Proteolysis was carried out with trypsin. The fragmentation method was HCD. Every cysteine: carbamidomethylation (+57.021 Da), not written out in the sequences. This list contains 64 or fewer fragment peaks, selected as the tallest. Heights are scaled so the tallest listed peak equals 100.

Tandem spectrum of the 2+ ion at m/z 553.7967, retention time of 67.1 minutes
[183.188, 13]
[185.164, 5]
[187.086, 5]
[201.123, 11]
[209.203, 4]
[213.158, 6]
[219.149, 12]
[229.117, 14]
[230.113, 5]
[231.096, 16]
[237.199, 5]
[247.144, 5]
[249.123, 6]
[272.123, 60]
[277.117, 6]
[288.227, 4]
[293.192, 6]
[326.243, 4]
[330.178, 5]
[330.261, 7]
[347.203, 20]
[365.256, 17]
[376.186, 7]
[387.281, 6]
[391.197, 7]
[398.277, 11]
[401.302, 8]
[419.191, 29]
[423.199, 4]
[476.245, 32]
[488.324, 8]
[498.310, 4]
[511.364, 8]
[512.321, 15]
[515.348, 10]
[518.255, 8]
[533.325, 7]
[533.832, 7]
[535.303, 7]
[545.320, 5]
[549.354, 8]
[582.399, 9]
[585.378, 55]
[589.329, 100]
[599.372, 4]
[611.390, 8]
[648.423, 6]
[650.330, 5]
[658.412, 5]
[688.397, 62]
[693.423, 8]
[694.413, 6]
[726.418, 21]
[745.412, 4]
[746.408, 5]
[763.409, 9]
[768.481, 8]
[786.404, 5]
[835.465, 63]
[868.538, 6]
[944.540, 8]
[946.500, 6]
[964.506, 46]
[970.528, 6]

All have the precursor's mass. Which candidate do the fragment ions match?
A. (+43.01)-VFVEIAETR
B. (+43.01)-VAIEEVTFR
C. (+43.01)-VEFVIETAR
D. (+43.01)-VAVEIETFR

Option C.

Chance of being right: 0.99
Interpreted peaks: 347.20 y3 | 476.25 y4 | 589.33 y5 | 688.40 y6 | 835.47 y7 | 964.51 y8 | 272.12 b2 | 419.19 b3 | 518.26 b4 | 330.18 y3-NH3 | 230.11 y4-NH3 2+ | 946.50 y8-H2O | 391.20 a3 | 185.16 internal VI-CO | 213.16 internal VI | 219.15 internal FV-CO | 231.10 internal ET | 247.14 internal FV | 249.12 internal EF-CO | 277.12 internal EF | 376.19 internal EFV